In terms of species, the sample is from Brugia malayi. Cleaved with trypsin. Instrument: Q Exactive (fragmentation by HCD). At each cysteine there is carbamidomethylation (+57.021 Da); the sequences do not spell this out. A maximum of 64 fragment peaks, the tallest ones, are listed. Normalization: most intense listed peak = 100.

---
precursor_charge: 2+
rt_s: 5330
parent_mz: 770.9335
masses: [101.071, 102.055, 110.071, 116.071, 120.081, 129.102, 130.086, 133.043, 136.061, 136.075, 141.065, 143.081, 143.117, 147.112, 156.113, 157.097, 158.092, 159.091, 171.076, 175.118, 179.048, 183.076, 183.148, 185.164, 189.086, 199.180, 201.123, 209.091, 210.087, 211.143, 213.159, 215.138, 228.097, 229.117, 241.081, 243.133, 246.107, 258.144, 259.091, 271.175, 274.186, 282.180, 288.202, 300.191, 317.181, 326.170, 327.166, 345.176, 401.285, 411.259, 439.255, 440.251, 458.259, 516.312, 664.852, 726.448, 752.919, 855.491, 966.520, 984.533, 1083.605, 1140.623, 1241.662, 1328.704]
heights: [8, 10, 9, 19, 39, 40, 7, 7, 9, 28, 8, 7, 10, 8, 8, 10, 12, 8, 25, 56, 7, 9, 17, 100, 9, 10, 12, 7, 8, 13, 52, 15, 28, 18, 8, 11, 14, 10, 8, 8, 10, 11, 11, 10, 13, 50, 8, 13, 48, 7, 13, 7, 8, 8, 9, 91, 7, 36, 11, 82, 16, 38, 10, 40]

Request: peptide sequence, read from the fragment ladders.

A neutral mass of 1539.852 Da follows from the precursor at m/z 770.9335 with charge 2+.

y series (read from the C-terminus; start 19.018, water plus a proton):
y1 175.118: +156.100 = R
y2 288.202: +113.084 = L/I
y3 401.285: +113.083 = L/I
y4 516.312: +115.027 = D
y6 726.448: +210.136 = a gap consistent with L/I + P
y7 855.491: +129.043 = E
y8 984.533: +129.042 = E
y9 1083.605: +99.072 = V
y10 1140.623: +57.018 = G
y11 1241.662: +101.039 = T
y12 1328.704: +87.042 = S
From the final y ion to the full peptide (MH+): 212.16 = a gap consistent with L/I + V

Here is the b series, read from the N-terminus and starting from a proton (1.007):
b2 213.159: +212.152 = a gap consistent with L/I + V
b3 300.191: +87.032 = S
b5 458.259: +158.068 = a gap consistent with A + S, or G + T

These singly charged ions give only part of the sequence: [212.152]STGVEE[210.136]DLLR. I and L are not distinguished.

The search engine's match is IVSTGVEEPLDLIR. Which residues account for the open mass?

IV accounts for the 212.152 gap (calc. 212.152).
PL accounts for the 210.136 gap (calc. 210.137).
Calculated mass 1539.851 Da; observed 1539.852 Da.

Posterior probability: 99%
Peaks accounted for: 185.164 (a2) | 726.448 (y6) | 984.533 (y8) | 175.118 (y1) | 213.159 (b2) | 326.170 (int PLD) | 401.285 (y3) | 1328.704 (y12) | 129.102 (int GV-CO) | 1140.623 (y10) | 855.491 (y7) | 228.097 (int STG-H2O) | 171.076 (int ST-H2O) | 229.117 (int VE) | 183.148 (int PL-CO) | 1083.605 (y9) | 246.107 (int STG) | 439.255 (int PLDL) | 211.143 (int PL) | 345.176 (int VSTG) | 158.092 (y1-NH3) | 201.123 (int VE-CO) | 288.202 (y2) | 966.520 (y8-H2O) | 282.180 (b3-H2O) | 102.055 (imm. E) | 157.097 (int GV) | 258.144 (int TGV) | 300.191 (b3) | 1241.662 (y11) | 189.086 (int ST) | 664.852 (y12++) | 458.259 (b5) | 241.081 (int EE-H2O) | 259.091 (int EE) | 516.312 (y4) | 271.175 (y2-NH3) | 440.251 (b5-H2O)